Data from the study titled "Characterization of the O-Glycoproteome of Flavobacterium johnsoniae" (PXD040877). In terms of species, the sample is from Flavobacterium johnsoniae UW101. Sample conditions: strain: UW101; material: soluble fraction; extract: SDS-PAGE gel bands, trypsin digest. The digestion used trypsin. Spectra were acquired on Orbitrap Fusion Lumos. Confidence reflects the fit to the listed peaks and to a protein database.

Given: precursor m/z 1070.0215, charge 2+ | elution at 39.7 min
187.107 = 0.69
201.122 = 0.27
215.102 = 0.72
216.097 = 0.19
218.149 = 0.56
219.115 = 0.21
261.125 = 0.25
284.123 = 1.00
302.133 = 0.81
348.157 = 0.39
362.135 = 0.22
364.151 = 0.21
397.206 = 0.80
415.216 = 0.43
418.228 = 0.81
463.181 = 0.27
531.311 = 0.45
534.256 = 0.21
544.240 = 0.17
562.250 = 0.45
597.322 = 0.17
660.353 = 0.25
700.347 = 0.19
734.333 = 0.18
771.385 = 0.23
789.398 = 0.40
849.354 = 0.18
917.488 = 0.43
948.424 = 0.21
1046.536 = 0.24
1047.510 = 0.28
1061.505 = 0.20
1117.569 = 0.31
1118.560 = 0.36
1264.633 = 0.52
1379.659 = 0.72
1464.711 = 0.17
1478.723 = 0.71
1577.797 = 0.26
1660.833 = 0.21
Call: DVSLM[+15.9949]VVDFAEKEEIGE[+14.0157]AK
Match probability: 0.90
Modifications: oxidation on M5 and methylation on E17
Formula: C93H151N21O34S
Precursor mass error: -7.9 ppm
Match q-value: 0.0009
Organism: Flavobacterium johnsoniae
Precursor neutral mass: 2138.028 Da
Explained peaks: 218.149 y2; 418.228 y4; 531.311 y5; 660.353 y6; 789.398 y7; 917.488 y8; 1046.536 y9; 1117.569 y10; 1264.633 y11; 1379.659 y12; 1478.723 y13; 1577.797 y14; 215.102 b2; 302.133 b3; 415.216 b4; 562.250 b5; 201.122 y2-NH3; 771.385 y7-H2O; 1660.833 y15-CH4SO; 284.123 b3-H2O; 397.206 b4-H2O; 544.240 b5-H2O; 597.322 b6-CH4SO; 187.107 a2; 534.256 a5; 1061.505 precursor-NH3²⁺; 261.125 internal LM[+15.9949]; 348.157 internal SLM[+15.9949]; 463.181 internal DFAE